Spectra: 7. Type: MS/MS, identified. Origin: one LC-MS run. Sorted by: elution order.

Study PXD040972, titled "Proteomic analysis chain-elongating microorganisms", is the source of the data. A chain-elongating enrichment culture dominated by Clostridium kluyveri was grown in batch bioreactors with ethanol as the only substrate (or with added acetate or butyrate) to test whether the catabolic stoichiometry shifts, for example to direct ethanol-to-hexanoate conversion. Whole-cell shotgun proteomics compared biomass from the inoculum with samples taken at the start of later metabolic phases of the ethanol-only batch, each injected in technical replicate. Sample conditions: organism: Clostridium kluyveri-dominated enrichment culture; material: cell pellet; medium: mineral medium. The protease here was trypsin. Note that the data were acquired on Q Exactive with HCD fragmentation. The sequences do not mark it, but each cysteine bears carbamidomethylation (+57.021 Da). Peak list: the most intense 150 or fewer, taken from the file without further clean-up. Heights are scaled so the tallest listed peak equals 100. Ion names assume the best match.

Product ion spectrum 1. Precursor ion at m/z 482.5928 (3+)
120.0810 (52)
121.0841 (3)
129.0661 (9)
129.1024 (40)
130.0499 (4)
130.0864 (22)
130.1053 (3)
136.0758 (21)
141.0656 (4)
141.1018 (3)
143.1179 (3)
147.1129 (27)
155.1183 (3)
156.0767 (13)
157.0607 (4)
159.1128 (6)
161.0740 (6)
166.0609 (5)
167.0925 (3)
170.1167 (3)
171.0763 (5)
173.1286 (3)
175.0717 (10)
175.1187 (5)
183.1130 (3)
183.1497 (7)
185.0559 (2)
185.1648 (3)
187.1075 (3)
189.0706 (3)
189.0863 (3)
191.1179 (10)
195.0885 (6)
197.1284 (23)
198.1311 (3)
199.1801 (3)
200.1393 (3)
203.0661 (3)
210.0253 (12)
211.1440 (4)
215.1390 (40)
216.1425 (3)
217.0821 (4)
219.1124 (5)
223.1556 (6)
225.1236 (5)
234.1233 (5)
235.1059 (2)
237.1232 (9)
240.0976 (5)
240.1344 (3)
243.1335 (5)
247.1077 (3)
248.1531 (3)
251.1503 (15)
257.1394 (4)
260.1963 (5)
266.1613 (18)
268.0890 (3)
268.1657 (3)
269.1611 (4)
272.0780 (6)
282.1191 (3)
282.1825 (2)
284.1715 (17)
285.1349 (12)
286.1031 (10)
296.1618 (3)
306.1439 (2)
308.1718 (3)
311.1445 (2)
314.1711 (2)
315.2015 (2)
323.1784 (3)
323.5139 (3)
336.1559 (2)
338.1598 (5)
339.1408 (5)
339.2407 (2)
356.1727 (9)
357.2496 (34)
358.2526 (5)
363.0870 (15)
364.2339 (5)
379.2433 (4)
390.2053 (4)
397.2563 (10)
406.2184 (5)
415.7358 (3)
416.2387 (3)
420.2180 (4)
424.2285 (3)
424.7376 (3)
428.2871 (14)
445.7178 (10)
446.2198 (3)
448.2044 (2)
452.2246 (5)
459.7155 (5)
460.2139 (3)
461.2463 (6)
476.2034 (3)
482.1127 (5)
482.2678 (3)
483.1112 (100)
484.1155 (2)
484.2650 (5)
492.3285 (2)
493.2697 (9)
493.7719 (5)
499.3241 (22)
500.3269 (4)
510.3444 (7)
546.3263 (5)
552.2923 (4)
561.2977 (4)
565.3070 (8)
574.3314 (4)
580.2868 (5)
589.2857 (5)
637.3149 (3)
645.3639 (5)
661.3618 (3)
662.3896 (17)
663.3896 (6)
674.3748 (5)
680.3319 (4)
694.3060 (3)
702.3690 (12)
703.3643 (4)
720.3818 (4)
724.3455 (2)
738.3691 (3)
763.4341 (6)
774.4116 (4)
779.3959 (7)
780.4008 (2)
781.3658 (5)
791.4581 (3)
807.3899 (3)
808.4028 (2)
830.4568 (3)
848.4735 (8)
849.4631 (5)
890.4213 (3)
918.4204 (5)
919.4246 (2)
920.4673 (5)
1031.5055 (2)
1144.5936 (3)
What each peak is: y1+ +K at 147.1129, y2+ +H at 284.1715, y3+ +L at 397.2563, y4+ +I at 510.3444, y7+ +SGH at 791.4581, y8+ +G at 848.4735, y8++ at 424.7376, y9++ +H at 493.2697, b2+ +EL at 243.1335, b3+ +A at 314.1711, y1-H2O+ at 129.1024, y1-NH3+ at 130.0864, y2-H2O+ at 266.1613, y3-H2O+ at 379.2433, y4-H2O+ at 492.3285, y8-H2O+ at 830.4568, y8-H2O++ at 415.7358, y9-H2O++ at 484.2650, b2-H2O+ at 225.1236, b3-H2O+ at 296.1618, b5-H2O+ at 580.2868, b6-H2O+ at 637.3149, b7-H2O+ at 724.3455, b8-H2O+ at 781.3658, b9-H2O+ at 918.4204, b9-H2O++ at 459.7155, b10-H2O+ at 1031.5055, b11-H2O+ at 1144.5936, a2+ at 215.1390, internal HGS at 282.1191, internal GHI at 308.1718, internal HGSG at 339.1408, internal AFH at 356.1727, internal HIL at 364.2339, Imm-F at 120.0810, Imm-F 13C at 121.0841, y1-H2O+ 13C at 130.1053, a2+ 13C at 216.1425, y8-H2O++ 13C at 416.2387, b9-H2O++ 13C at 460.2139, y9++ 13C at 493.7719, b9-H2O+ 13C at 919.4246
Suggested sequence: ELAFHGSGHILHK [99%]
Elemental formula: C66H100N20O17; Measured neutral mass: 1444.757 Da

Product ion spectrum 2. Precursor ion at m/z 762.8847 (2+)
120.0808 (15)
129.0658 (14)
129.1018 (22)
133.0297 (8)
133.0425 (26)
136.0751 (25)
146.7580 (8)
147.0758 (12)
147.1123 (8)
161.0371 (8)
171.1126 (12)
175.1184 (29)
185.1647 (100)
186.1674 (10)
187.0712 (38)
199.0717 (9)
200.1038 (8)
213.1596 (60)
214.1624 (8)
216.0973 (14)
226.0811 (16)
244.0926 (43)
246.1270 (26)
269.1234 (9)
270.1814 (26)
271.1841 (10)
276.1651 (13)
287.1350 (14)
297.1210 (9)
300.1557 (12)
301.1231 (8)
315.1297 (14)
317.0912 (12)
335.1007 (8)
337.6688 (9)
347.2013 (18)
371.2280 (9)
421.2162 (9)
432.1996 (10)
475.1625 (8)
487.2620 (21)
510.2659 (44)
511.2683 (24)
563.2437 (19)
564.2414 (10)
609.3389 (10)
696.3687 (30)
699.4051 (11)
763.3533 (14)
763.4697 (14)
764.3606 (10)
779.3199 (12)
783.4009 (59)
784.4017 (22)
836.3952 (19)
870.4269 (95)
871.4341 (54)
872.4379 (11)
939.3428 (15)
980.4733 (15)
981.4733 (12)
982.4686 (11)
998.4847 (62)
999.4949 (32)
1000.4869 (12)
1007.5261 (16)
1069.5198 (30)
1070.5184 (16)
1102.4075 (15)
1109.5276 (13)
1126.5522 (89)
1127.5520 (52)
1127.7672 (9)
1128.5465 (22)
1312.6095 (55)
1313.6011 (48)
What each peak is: y1+ +R at 175.1184, y2+ +T at 276.1651, y3+ +A at 347.2013, y4+ +Y at 510.2659, y5+ +V at 609.3389, y6+ +S at 696.3687, y7+ +S at 783.4009, y8+ +S at 870.4269, y9+ +Q at 998.4847, y10+ +A at 1069.5198, y11+ +G at 1126.5522, y13+ +GE at 1312.6095, b2+ +VL at 213.1596, b3+ +G at 270.1814, y9-H2O+ at 980.4733, y11-NH3+ at 1109.5276, a2+ at 185.1647, internal GA at 129.0658, internal LG at 171.1126, internal GE at 187.0712, internal AQ at 200.1038, internal QS at 216.0973, internal GEG-H2O at 226.0811, internal GEG at 244.0926, internal AQS-H2O at 269.1234, internal AQS at 287.1350, internal LGE at 300.1557, internal GEGA at 315.1297, Imm-Y at 136.0751, a2+ 13C at 186.1674, b2+ 13C at 214.1624, b3+ 13C at 271.1841, y4+ 13C at 511.2683, y7+ 13C at 784.4017, y8+ 13C at 871.4341, y8+ 13C2 at 872.4379, y9-H2O+ 13C at 981.4733, y9-H2O+ 13C2 at 982.4686, y9+ 13C at 999.4949, y10+ 13C at 1070.5184, y11+ 13C at 1127.5520, y11+ 13C2 at 1128.5465
Suggested sequence: VLGEGAQSSSVYATR [99%]
Elemental formula: C64H105N19O24; Measured neutral mass: 1523.755 Da

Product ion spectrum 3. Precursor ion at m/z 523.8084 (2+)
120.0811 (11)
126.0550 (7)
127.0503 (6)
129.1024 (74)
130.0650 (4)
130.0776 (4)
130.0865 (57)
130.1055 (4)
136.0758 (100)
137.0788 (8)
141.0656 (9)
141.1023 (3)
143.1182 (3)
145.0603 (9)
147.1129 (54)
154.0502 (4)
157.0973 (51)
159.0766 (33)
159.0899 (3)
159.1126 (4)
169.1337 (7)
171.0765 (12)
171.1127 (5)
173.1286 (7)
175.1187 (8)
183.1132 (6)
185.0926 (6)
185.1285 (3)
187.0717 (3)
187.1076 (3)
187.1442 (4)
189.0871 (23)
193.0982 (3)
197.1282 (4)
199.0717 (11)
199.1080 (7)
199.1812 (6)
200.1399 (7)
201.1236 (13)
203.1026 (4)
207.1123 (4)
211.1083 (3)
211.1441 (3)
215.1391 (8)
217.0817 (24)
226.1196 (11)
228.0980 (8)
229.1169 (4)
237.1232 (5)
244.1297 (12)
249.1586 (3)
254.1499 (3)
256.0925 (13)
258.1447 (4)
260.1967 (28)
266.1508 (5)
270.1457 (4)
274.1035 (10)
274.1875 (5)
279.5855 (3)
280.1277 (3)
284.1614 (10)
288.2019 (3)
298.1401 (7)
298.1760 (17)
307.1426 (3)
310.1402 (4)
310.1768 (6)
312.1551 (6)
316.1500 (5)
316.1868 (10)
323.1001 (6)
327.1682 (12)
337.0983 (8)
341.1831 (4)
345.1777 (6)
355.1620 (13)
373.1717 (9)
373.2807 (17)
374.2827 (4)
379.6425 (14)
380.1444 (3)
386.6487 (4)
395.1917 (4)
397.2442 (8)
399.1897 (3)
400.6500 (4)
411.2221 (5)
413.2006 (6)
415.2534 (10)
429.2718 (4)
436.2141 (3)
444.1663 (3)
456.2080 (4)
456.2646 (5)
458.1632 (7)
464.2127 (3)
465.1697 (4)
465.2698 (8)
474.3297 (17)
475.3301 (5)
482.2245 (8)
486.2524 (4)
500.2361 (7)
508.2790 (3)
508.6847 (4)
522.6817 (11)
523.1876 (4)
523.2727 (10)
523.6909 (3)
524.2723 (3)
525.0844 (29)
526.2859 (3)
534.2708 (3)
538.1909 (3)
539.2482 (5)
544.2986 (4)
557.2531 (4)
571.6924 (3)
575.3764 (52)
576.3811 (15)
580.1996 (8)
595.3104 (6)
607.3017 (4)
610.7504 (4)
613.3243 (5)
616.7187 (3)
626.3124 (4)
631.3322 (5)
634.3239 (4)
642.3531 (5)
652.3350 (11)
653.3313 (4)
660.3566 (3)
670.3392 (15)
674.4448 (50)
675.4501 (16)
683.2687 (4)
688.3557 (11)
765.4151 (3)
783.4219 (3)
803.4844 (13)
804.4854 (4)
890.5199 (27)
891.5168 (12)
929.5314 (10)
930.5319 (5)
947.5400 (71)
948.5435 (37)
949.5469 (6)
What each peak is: y1+ +K at 147.1129, y2+ +I at 260.1967, y3+ +L at 373.2807, y4+ +T at 474.3297, y5+ +T at 575.3764, y6+ +V at 674.4448, y7+ +E at 803.4844, y8+ +S at 890.5199, y9+ +G at 947.5400, b2+ +VG at 157.0973, b3+ +S at 244.1297, b4+ +E at 373.1717, y1-NH3+ at 130.0865, y9-H2O+ at 929.5314, y9-H2O++ at 465.2698, b3-H2O+ at 226.1196, b4-H2O+ at 355.1620, a2+ at 129.1024, a4+ at 345.1777, internal GS-H2O at 127.0503, internal GS at 145.0603, internal VT-CO at 173.1286, internal VT-H2O at 183.1132, internal TT-H2O at 185.0926, internal TL-CO at 187.1442, internal SE-CO at 189.0871, internal TL-H2O at 197.1282, internal SE-H2O at 199.0717, internal VT at 201.1236, internal TT at 203.1026, internal EV-H2O at 211.1083, internal TL at 215.1391, internal SE at 217.0817, internal EV at 229.1169, internal GSE-H2O at 256.0925, internal GSE at 274.1035, internal SEV-H2O at 298.1401, internal TTL-H2O at 298.1760, internal SEV at 316.1500, internal TTL at 316.1868, internal VTTL at 415.2534, internal TTLI at 429.2718, y3+ 13C at 374.2827, y4+ 13C at 475.3301, y5+ 13C at 576.3811, y6+ 13C at 675.4501, y7+ 13C at 804.4854, y8+ 13C at 891.5168, y9-H2O+ 13C at 930.5319, y9+ 13C at 948.5435, y9+ 13C2 at 949.5469
Suggested sequence: VGSEVTTLIK [99%]
Elemental formula: C46H83N11O16; Measured neutral mass: 1045.602 Da

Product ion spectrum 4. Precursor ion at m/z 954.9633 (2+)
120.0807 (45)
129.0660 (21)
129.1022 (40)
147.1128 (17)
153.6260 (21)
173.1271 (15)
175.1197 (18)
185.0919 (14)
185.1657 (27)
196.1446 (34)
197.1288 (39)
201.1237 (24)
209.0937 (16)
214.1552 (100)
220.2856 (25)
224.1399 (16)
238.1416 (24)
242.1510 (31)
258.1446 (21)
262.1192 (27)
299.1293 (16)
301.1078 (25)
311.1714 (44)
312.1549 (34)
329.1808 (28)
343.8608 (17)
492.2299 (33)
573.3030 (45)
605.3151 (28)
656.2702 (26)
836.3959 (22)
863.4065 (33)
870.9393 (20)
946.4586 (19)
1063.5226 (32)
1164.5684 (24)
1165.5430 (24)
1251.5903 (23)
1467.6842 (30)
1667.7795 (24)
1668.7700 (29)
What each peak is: y1+ +K at 147.1128, y4+ +SEE at 492.2299, y5+ +L at 605.3151, y7+ +EE at 863.4065, y9+ +TV at 1063.5226, y10+ +T at 1164.5684, y11+ +S at 1251.5903, y13+ +SE at 1467.6842, y15+ +SL at 1667.7795, b2+ +QI at 242.1510, b3+ +S at 329.1808, y1-H2O+ at 129.1022, y2-H2O+ at 258.1446, b2-H2O+ at 224.1399, b3-H2O+ at 311.1714, b3-NH3+ at 312.1549, a2+ at 214.1552, precursor-NH3++ at 946.4586, internal IS-CO at 173.1271, internal IS at 201.1237, y15+ 13C at 1668.7700
Suggested sequence: QISLSESTTVEELSEEK [99%]
Elemental formula: C79H133N19O35; Measured neutral mass: 1907.912 Da

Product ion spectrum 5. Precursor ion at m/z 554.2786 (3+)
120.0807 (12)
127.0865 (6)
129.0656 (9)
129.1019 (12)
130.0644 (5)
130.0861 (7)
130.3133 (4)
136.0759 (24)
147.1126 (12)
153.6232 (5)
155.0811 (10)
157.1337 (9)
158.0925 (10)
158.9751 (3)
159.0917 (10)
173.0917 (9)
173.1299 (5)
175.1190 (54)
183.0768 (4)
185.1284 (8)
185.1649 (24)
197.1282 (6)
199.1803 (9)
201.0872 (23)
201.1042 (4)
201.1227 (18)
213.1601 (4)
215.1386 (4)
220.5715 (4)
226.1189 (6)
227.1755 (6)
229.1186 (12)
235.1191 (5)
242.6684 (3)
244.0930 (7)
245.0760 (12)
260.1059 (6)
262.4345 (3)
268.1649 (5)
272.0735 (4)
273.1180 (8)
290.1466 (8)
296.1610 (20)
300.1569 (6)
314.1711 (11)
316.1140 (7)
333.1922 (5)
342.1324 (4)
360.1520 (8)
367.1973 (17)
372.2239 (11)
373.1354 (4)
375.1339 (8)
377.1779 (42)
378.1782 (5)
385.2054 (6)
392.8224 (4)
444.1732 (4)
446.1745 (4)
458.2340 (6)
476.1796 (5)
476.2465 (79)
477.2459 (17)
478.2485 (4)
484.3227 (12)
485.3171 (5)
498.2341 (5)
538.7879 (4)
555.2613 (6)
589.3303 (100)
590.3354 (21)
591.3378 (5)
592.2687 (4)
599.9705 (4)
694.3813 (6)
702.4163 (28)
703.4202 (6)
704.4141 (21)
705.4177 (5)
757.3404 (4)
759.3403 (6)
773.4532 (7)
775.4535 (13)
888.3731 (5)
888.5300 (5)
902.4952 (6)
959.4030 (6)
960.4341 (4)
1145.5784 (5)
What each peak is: y1+ +R at 175.1190, y2+ +D at 290.1466, y3+ +S at 377.1779, y4+ +V at 476.2465, y5+ +L at 589.3303, y6+ +I at 702.4163, y7+ +A at 773.4532, y8+ +E at 902.4952, y11+ +GAD at 1145.5784, b2+ +EA at 201.0872, b3+ +L at 314.1711, b4+ +A at 385.2054, b8+ at 759.3403, b9+ +E at 888.3731, y1-NH3+ at 158.0925, y2-NH3+ at 273.1180, y3-NH3+ at 360.1520, y4-H2O+ at 458.2340, b2-H2O+ at 183.0768, b3-H2O+ at 296.1610, b4-H2O+ at 367.1973, b5-H2O+ at 498.2341, a2+ at 173.0917, internal GA at 129.0656, internal AL-CO at 157.1337, internal AL at 185.1284, internal LV-CO at 185.1649, internal IL-CO at 199.1803, internal LV at 213.1601, internal IL at 227.1755, internal GAD at 244.0930, internal DE at 245.0760, internal AMG at 260.1059, internal ADE at 316.1140, internal GADE at 373.1354, internal MGAD at 375.1339, y3+ 13C at 378.1782, y4+ 13C at 477.2459, y4+ 13C2 at 478.2485, y5+ 13C at 590.3354, y5+ 13C2 at 591.3378, y6+ 13C at 703.4202
Suggested sequence: EALAMGADEAILVSDR [99%]
Elemental formula: C69H117N19O26S; Measured neutral mass: 1659.814 Da

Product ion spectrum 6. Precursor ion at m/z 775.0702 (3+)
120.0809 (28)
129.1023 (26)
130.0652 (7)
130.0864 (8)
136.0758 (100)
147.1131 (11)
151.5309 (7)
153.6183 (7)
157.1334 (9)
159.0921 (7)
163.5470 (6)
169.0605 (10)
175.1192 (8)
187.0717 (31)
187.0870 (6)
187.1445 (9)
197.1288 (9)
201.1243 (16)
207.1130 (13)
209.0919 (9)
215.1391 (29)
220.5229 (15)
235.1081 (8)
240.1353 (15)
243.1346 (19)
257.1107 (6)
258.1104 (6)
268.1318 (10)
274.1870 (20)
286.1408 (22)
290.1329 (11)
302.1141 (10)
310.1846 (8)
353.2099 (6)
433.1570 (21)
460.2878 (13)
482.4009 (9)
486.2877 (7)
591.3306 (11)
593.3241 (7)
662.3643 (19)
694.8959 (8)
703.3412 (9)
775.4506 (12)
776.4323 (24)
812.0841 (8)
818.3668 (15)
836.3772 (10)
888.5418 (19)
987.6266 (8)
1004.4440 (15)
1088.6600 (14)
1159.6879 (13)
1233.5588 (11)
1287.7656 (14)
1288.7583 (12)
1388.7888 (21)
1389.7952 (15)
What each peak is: y1+ +K at 147.1131, y5+ at 460.2878, y6+ +M at 591.3306, y7+ +A at 662.3643, y9+ +IL at 888.5418, y11+ +TV at 1088.6600, y12+ +A at 1159.6879, y14+ +GA at 1287.7656, y15+ +T at 1388.7888, y15++ at 694.8959, b2+ +EG at 187.0717, b3+ +V at 286.1408, y1-H2O+ at 129.1023, y1-NH3+ at 130.0864, b2-H2O+ at 169.0605, b3-H2O+ at 268.1318, internal VT at 201.1243, internal YA-CO at 207.1130, internal YA at 235.1081, Imm-Y at 136.0758, y14+ 13C at 1288.7583, y15+ 13C at 1389.7952
Suggested sequence: EGVYAGGDSVTGAATVILAMGAGKK [90%]
Elemental formula: C100H167N27O34S; Measured neutral mass: 2322.189 Da

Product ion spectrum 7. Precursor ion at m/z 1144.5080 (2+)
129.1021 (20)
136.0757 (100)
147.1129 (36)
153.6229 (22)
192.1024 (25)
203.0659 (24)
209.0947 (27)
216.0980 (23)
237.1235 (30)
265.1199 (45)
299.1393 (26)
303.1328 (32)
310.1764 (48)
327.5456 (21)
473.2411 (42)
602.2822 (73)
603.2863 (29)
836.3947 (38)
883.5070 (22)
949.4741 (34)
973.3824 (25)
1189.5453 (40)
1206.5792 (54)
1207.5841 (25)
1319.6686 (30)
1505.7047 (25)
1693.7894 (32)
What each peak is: y1+ +K at 147.1129, y2+ +Y at 310.1764, y3+ +Y at 473.2411, y4+ +E at 602.2822, y7+ +SFI at 949.4741, y9+ +QE at 1206.5792, y10+ +L at 1319.6686, y12+ +DA at 1505.7047, y14+ +GM at 1693.7894, b2+ +YT at 265.1199, y1-H2O+ at 129.1021, y9-NH3+ at 1189.5453, a2+ at 237.1235, internal DS at 203.0659, internal SQ at 216.0980, Imm-Y at 136.0757, y4+ 13C at 603.2863, y9+ 13C at 1207.5841
Suggested sequence: YTDSQGMDALQESFIEYYK [99%]
Elemental formula: C102H146N22O36S; Measured neutral mass: 2287.001 Da